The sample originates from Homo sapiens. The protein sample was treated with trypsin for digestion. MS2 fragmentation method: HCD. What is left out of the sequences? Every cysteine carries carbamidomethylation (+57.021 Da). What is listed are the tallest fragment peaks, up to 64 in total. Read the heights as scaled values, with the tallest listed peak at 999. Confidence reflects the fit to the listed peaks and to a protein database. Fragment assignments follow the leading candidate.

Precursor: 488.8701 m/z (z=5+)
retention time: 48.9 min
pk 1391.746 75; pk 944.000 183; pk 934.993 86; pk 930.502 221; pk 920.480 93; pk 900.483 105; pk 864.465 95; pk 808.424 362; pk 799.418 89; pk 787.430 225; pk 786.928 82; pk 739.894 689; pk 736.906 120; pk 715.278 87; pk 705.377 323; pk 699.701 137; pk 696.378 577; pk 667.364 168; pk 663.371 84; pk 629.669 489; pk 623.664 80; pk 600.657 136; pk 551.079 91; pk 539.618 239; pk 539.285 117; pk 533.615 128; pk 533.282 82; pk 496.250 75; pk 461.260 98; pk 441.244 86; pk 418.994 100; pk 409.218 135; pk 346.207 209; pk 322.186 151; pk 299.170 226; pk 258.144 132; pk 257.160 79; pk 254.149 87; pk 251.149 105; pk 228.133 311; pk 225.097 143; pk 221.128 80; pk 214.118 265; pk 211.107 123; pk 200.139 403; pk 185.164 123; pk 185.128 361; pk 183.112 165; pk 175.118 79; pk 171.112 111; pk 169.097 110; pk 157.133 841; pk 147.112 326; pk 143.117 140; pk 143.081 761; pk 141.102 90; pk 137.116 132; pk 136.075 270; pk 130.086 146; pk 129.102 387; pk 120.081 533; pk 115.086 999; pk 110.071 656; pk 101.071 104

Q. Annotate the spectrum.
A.
101.07 → immonium Q
110.07 → immonium H
115.09 → a2
120.08 → immonium F
129.10 → y1-H2O
130.09 → y1-NH3
141.10 → int. PA-CO
143.08 → b2
143.12 → int. VA-CO
147.11 → y1
157.13 → int. AL-CO
169.10 → int. PA
171.11 → int. VA
185.13 → int. AL
200.14 → int. LN-CO
214.12 → b3
225.10 → int. HS
228.13 → int. LN
251.15 → int. LH
257.16 → y2-H2O
258.14 → y2-NH3
299.17 → int. ALN
322.19 → int. ALH
346.21 → y3
409.22 → int. SALH
441.24 → b5
539.29 → y15^3
600.66 → y17^3
629.67 → y18^3
667.36 → y19^3
696.38 → y13^2
705.38 → y20^3
739.89 → y14^2
799.42 → y15-H2O^2
808.42 → y15^2
900.48 → y17^2
930.50 → y9
934.99 → y18-H2O^2
944.00 → y18^2
1391.75 → y13

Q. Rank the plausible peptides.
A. AAALNLSALHSPAHRPPGFSVAQK (confidence 0.99)

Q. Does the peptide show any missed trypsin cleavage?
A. None were missed.

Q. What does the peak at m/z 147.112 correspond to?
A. The peak at m/z 147.112 is the ion y1, which here means the last residue (K), charge 1+.

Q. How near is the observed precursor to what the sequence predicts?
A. We calculate m/z 488.8700, so the error is +0.2 ppm.